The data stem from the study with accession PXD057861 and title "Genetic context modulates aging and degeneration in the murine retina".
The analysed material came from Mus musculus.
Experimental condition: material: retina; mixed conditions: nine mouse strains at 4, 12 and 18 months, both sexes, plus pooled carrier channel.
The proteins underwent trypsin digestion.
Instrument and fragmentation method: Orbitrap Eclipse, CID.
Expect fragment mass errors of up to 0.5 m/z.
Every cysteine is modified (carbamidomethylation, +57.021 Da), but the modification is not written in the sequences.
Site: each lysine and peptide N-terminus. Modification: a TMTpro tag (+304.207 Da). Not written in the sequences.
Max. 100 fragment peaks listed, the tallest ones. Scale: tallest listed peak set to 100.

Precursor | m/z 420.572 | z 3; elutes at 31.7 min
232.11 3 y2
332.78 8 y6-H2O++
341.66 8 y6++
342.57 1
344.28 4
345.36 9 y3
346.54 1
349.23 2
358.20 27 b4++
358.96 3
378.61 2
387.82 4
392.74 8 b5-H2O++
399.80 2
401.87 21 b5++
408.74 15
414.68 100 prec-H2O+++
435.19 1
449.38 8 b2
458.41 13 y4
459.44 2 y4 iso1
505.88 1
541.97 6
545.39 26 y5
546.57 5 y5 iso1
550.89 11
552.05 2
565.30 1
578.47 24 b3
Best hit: SGEHSIIGR
Probability: 99%
Mods: only the fixed ones | Molecular formula: C47[13C]7H91N15[15N]2O17 | Theoretical neutral mass: 1258.6954 Da | Cleavages seen: 6 of 8 | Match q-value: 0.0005 | From protein: Superoxide dismutase [Cu-Zn] (Sod1, P08228) | Position in protein: 108-116 | Specificity: one end was not made by the enzyme | Residues the ladder does not order: S1-G2, G8-R9